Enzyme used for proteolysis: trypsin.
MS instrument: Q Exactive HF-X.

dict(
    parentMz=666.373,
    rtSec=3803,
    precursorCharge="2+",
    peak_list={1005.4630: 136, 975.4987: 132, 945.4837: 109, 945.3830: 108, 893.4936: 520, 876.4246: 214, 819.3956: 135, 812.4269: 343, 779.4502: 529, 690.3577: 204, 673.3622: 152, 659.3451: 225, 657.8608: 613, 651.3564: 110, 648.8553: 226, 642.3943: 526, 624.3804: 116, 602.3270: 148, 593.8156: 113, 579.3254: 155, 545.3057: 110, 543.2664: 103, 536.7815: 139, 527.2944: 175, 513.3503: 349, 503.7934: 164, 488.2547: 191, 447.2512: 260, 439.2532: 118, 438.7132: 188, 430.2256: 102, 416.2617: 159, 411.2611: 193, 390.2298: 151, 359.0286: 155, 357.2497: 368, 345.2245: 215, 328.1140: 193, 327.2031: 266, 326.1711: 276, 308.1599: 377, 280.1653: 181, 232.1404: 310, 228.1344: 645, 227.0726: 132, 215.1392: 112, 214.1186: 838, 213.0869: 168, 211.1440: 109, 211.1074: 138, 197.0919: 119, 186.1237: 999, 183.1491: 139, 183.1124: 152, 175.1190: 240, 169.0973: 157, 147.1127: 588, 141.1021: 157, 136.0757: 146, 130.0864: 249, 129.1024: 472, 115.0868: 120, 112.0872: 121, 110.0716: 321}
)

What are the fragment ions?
{"147.1127": "y(1) +K", "357.2497": "y(3) +PI", "513.3503": "y(4) +R", "642.3943": "y(5) +E", "779.4502": "y(6) +H", "390.2298": "y(6)^2+", "893.4936": "y(7) +N", "447.2512": "y(7)^2+", "503.7934": "y(8)^2+ +L", "213.0869": "b(2) +[Gln->pyro-Glu]-QT", "326.1711": "b(3) +L", "439.2532": "b(4) +L", "690.3577": "b(6) +NH", "819.3956": "b(7) +E", "975.4987": "b(8) +R", "488.2547": "b(8)^2+", "536.7815": "b(9)^2+ +P", "129.1024": "y(1)-H2O", "130.0864": "y(1)-NH3", "624.3804": "y(5)-H2O", "308.1599": "b(3)-H2O", "411.2611": "a(4)", "657.8608": "precursor-NH3^2+", "183.1491": "int(PI-CO)", "211.1440": "int(PI)", "215.1392": "int(TL)", "228.1344": "int(LN)", "110.0716": "immonium H", "112.0872": "immonium R-NH3"}

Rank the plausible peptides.
[Gln->pyro-Glu]-QTLLNHERPIK
Confidence: very high, 99%

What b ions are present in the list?
b2, b3, b4, b6, b7, b8 and b9.

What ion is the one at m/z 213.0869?
Assignment for m/z 213.0869: b(2), i.e. the first 2 residues (QT), charge 1+.

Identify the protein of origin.
Fibrinogen beta chain (Fgb, P14480), residues 102 to 112.

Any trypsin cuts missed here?
No, none.